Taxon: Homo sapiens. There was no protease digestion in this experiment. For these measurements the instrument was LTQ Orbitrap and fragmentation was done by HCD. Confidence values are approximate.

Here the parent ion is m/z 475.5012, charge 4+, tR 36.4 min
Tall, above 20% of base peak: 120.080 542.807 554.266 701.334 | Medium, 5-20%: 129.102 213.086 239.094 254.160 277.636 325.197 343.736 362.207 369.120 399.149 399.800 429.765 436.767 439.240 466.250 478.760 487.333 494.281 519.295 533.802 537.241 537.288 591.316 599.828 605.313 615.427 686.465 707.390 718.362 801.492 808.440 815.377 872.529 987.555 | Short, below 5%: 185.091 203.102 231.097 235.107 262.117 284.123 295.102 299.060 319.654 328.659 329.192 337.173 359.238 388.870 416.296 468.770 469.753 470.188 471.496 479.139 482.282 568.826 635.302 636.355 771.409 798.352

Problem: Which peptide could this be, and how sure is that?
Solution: {"RPANDFNPDADAKALRK": "confident, 99%"}

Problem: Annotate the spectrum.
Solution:
554.266	b5
542.807	y10^2
120.080	imm. F
701.334	b6
487.333	y4
129.102	y1-H2O
599.828	y11^2
343.736	y6^2
439.240	b4
436.767	y8^2
399.149	int. PDAD
494.281	y9^2
213.086	int. PD
362.207	y10^3
686.465	y6
815.377	b7
872.529	y8
987.555	y9
533.802	y10-H2O^2
325.197	b3
254.160	b2
615.427	y5
537.241	b5-NH3
801.492	y7
591.316	y11-NH3^2
277.636	b5^2
284.123	int. PDA
185.091	int. PD-CO
416.296	y3
262.117	int. FN
470.188	int. PDADA
798.352	b7-NH3

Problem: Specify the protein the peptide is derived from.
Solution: Annexin A6 (ANXA6, P08133), residues 358 to 374.

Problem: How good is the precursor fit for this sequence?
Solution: Compared with the calculated m/z (475.5012), the error amounts to -0.1 ppm.